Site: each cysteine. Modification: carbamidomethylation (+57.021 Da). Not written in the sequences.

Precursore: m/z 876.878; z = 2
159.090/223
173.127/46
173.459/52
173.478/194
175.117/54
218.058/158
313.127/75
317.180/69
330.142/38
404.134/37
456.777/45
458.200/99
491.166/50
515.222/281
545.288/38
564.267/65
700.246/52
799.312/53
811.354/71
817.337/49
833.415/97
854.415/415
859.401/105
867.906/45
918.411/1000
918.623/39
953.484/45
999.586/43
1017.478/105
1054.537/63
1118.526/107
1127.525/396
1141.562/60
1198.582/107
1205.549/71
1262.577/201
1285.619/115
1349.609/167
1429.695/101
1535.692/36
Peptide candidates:
#1 GCWSGSTVPEM(ox)CPIR, 99%
Elemental formula: C72H113N21O24S3 | Calculated monoisotopic mass: 1751.7429 Da | Observed mass: 1751.741 Da | Order taken from the database: G1-C2, P9-M11, C12-I14
Interpreted peaks:
175.117  y(1)+
545.288  y(4)+
918.411  y(7)+
1017.478  y(8)+
1118.526  y(9)+
1205.549  y(10)+
1262.577  y(11)+
1349.609  y(12)+
1535.692  y(13)+
218.058  b(2)+
404.134  b(3)+
491.166  b(4)+
854.415  y(7)-CH4SO+
953.484  y(8)-CH4SO+
1141.562  y(10)-CH4SO+
1198.582  y(11)-CH4SO+
1285.619  y(12)-CH4SO+
159.090  imm W

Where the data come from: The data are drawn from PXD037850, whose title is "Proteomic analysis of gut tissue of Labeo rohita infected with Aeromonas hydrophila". Species sampled: Labeo rohita. The sample: material: intestine tissue; treatment: vehicle (PBS injection); time: 48 hours post infection. Proteolysis was carried out with trypsin. Tandem mass spectra were obtained on Orbitrap Fusion by means of HCD fragmentation.